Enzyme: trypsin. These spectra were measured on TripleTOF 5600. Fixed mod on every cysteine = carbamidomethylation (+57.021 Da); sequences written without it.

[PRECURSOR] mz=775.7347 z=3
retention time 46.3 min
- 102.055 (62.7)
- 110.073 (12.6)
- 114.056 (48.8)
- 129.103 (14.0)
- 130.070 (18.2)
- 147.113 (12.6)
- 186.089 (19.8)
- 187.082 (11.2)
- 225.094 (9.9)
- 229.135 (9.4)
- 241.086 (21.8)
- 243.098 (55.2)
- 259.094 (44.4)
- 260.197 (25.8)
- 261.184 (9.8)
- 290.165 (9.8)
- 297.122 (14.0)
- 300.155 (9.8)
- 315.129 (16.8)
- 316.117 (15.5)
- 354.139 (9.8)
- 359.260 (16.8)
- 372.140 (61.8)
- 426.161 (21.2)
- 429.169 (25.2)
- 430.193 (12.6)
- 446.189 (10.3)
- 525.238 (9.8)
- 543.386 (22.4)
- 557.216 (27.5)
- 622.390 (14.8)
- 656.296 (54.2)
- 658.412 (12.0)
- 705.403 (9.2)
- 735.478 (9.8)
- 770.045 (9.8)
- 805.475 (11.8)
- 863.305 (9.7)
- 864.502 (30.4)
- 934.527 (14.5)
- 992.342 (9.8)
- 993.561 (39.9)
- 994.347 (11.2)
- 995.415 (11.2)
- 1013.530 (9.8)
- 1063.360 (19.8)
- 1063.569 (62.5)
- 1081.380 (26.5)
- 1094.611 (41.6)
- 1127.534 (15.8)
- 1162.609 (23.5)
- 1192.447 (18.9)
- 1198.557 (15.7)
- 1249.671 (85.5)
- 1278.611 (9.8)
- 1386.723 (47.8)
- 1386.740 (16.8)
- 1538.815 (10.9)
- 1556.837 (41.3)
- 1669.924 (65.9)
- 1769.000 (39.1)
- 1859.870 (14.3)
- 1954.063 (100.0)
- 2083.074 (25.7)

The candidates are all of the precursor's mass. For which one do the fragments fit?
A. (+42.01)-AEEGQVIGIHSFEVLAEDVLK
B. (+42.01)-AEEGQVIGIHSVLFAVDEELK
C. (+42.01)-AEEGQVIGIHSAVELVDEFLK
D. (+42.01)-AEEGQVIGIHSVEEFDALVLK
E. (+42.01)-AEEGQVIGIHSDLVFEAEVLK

D, i.e. (+42.01)-AEEGQVIGIHSVEEFDALVLK. Number of matched b and y ions: 16 for A, 16 for B, 15 for C, 20 for D and 18 for E.

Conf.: 99%
Peak labels:
  1954.063 y18
  1249.671 y11
  1669.924 y15
  102.055 Imm-E
  1063.569 y9
  372.140 b3
  243.098 b2
  656.296 b6
  114.056 b1
  1386.723 y12
  259.094 int(EE)
  1556.837 y14
  1769.000 y16
  557.216 b5
  260.197 y2
  429.169 b4
  543.386 y5
  186.089 int(GQ)
  315.129 int(EGQ)
  359.260 y3
  316.117 int(EEG)
  934.527 y8
  129.103 y1-H2O
  110.073 Imm-H
  147.113 y1
  658.412 y6
  805.475 y7
  1538.815 y14-H2O
  300.155 int(DAL)